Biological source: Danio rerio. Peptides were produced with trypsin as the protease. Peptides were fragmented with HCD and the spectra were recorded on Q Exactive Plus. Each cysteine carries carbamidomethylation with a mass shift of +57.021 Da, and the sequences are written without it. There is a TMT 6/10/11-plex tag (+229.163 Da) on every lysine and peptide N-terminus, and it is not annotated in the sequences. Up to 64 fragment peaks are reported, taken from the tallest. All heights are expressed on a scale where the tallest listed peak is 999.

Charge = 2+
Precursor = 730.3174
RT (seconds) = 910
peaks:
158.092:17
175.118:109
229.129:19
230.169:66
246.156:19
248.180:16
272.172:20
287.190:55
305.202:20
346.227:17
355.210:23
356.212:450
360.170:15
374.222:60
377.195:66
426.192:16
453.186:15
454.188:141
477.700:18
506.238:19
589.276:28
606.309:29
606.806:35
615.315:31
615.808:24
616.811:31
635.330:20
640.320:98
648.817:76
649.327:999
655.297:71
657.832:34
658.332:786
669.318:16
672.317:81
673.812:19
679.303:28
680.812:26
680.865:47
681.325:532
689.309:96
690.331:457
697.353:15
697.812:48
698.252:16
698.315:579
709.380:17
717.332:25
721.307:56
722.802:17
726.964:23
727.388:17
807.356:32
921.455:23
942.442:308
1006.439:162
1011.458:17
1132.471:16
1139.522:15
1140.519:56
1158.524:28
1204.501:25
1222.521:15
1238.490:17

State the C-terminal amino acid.
Arginine, i.e. R.

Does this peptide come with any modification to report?
Affirmative: phosphorylation on S2 and oxidation on M6.

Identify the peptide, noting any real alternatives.
GS(ph)PQQM(ox)EMAR - high

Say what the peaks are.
[(175.118, "y1"), (246.156, "y2"), (377.195, "y3"), (506.238, "y4"), (1006.439, "y8"), (287.190, "b1"), (454.188, "b2"), (679.303, "b4"), (807.356, "b5"), (158.092, "y1-NH3"), (229.129, "y2-NH3"), (360.170, "y3-NH3"), (589.276, "y5-CH4SO"), (717.332, "y6-CH4SO"), (942.442, "y8-CH4SO"), (356.212, "b2-H3PO4"), (709.380, "b5-H3PO4"), (426.192, "a2"), (681.325, "precursor-H3PO4^2+"), (698.315, "precursor-CH4SO^2+"), (721.307, "precursor-H2O^2+"), (230.169, "whole tag")]

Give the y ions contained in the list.
y1, y2, y3, y4 and y8.